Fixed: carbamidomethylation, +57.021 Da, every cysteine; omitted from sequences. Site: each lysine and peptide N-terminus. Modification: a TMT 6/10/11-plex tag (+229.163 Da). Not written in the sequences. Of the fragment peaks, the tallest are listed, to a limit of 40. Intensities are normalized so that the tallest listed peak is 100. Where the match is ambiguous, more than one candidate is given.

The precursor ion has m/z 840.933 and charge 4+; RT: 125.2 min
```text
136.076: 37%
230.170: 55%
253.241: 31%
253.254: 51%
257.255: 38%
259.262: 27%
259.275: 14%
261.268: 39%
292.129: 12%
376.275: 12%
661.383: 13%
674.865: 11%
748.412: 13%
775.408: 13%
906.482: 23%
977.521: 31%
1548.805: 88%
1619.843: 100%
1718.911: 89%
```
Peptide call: DQQKFENAEAVYQCTIAGTSGNNK (0.90)
Molecular formula: C135[13C]12H233N36[15N]3O48S | Monoisotopic mass: 3359.7025 Da | Bonds covered: 9 of 23 | Source protein: Elongation factor 1-delta (MGAL_10B031759, A0A8B6E013) | Protein positions: 13-36 | Taxon: Mytilus galloprovincialis | Residues the ladder does not order: D1-N7, A8-E9, Y12-I16, G18-T19, G21-N23
Peak assignments: Y immonium = 136.076, whole tag = 230.170, int YQ = 292.129, y_1 = 376.275, y_4 = 661.383, b_7++ = 674.865, y_5 = 748.412, y_7 = 906.482, y_8 = 977.521, b_9 = 1548.805, b_10 = 1619.843, b_11 = 1718.911

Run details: Sample species: Mytilus galloprovincialis. Sample details: material: oocytes; multiplexed conditions: seawater control, DMSO 1.5 M, ethylene glycol 1.5 M, each cryoprotectant with flash freezing or monitored slow freezing; fraction: 5. Proteolytic enzyme: trypsin. Acquisition was done on LTQ Orbitrap Elite.